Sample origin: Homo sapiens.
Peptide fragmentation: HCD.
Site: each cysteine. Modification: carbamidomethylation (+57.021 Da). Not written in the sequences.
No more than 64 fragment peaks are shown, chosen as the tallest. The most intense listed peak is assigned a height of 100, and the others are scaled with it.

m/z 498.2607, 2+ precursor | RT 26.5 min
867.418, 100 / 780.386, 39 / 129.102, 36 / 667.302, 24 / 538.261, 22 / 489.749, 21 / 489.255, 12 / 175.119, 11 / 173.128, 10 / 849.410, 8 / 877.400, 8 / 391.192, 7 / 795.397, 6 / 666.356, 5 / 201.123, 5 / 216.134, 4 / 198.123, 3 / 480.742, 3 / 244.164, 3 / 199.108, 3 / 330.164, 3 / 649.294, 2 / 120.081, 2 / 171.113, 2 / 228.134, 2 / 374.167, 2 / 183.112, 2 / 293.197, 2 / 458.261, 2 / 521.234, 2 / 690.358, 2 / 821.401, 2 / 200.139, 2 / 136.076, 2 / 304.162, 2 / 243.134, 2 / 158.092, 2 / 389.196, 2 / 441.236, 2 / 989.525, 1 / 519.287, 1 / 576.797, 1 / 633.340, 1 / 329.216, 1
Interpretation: KSLEFSER
Certainty: 99%
Other candidates: none found
PTMs: none | Molecular formula: C43H70N12O15 | Calculated monoisotopic mass: 994.5084 Da | Error: -1.5 ppm | Share of listed intensity explained: 79% | Cleavages seen: 7 of 7 | From protein: cAMP-dependent protein kinase type II-beta regulatory subunit (PRKAR2B, P31323) | Location: 278-285 | Taxon: Homo sapiens
Peak identities:
- 867.418: y7
- 780.386: y6
- 667.302: y5
- 538.261: y4
- 489.749: p-NH3 2+
- 489.255: p-H2O 2+
- 175.119: y1
- 173.128: internal SL-CO
- 849.410: y7-H2O
- 391.192: y3
- 201.123: internal SL
- 216.134: b2
- 198.123: b2-H2O
- 199.108: b2-NH3
- 330.164: internal SLE
- 649.294: y5-H2O
- 120.081: imm F
- 374.167: y3-NH3
- 183.112: internal SL-H2O
- 458.261: b4
- 521.234: y4-NH3
- 821.401: b7
- 304.162: y2
- 243.134: internal LE
- 158.092: y1-NH3
- 441.236: b4-NH3
- 329.216: b3